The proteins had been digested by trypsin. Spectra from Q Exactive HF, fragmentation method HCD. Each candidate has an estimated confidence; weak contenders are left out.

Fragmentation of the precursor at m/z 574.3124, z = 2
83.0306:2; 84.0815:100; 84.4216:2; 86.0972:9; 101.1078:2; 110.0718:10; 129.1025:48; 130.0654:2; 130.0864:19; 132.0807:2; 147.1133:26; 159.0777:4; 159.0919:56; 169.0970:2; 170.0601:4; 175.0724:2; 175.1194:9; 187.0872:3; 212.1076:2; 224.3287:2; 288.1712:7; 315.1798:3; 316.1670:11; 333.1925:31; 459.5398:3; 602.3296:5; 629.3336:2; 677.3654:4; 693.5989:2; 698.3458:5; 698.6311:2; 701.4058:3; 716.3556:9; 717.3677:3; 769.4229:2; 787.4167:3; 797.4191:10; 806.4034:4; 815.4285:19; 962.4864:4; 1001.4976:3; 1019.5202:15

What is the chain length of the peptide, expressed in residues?
Peptide length = 11 residues.

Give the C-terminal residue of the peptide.
The residue is lysine (K).

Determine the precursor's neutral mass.
Multiplying (m/z − 1.00728) by 2 gives a neutral mass of 1146.610 Da.

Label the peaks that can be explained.
147.1133 y1 +K
333.1925 y2 +W
677.3654 y6
806.4034 y7 +E
962.4864 y9 +GV
1019.5202 y10 +G
629.3336 b7
716.3556 b8 +S
815.4285 b9 +V
1001.4976 b10 +W
129.1025 y1-H2O
130.0864 y1-NH3
315.1798 y2-H2O
316.1670 y2-NH3
169.0970 b2-NH3
698.3458 b8-H2O
797.4191 b9-H2O
101.1078 a1
159.0777 int. SA
84.0815 imm(K-NH3)
159.0919 imm(W)

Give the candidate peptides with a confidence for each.
KGGVESASVWK
Confidence: 0.99

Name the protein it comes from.
CMP/dCMP-type deaminase domain-containing protein (SMACR_00718, A0A8S9A6B5), residues 241 to 251.

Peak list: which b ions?
b7, b8, b9 and b10.

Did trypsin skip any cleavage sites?
Cleavage was missed after K1, for a total of 1.